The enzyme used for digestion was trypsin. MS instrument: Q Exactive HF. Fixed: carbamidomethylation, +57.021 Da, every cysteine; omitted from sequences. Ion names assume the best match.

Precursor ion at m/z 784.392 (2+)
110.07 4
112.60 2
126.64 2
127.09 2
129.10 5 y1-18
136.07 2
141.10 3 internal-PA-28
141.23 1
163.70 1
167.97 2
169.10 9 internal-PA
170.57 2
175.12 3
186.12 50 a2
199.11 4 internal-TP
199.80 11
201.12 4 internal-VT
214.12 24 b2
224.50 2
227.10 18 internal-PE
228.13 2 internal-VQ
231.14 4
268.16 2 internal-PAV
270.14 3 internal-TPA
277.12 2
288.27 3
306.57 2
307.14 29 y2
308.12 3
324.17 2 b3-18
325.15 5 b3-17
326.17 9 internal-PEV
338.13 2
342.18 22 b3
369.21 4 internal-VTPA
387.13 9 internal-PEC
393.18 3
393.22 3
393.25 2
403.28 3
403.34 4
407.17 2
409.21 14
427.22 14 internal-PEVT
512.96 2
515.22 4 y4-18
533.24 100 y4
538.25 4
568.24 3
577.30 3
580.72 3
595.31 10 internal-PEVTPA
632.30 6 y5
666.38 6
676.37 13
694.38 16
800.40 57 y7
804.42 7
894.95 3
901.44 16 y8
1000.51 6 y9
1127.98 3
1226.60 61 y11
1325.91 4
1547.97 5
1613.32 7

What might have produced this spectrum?
  NVQPEVTPAVPECK [0.99]